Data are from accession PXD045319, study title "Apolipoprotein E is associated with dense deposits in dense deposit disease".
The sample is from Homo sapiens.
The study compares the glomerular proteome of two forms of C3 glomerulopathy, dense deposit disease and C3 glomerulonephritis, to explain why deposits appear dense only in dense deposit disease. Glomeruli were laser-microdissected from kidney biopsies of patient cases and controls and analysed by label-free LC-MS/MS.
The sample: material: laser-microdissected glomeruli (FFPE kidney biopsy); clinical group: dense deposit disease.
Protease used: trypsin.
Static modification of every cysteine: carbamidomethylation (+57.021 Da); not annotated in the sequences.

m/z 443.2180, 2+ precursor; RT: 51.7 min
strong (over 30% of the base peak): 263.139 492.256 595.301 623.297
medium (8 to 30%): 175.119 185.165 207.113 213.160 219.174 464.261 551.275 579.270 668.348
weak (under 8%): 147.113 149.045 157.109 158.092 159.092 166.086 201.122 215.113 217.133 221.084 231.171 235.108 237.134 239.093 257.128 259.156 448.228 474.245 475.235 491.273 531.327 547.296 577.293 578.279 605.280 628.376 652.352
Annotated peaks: 166.086: y1 +F | 263.139: y2 +P | 492.256: b4 | 623.297: b5 +M | 474.245: b4-H2O | 475.235: b4-NH3 | 605.280: b5-H2O | 464.261: a4 | 595.301: a5 | 207.113: FS-CO internal | 235.108: FS internal
Candidate: RFSTMPF - 0.85
PTMs: none | Chemical formula: C41H60N10O10S | Monoisotopic mass: 884.4215 Da | Error: -0.0 ppm | Explained intensity: 68% | Bonds covered: 3 of 6 | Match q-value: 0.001 | Neutral mass: 884.421 Da | Order taken from the database: R1-T4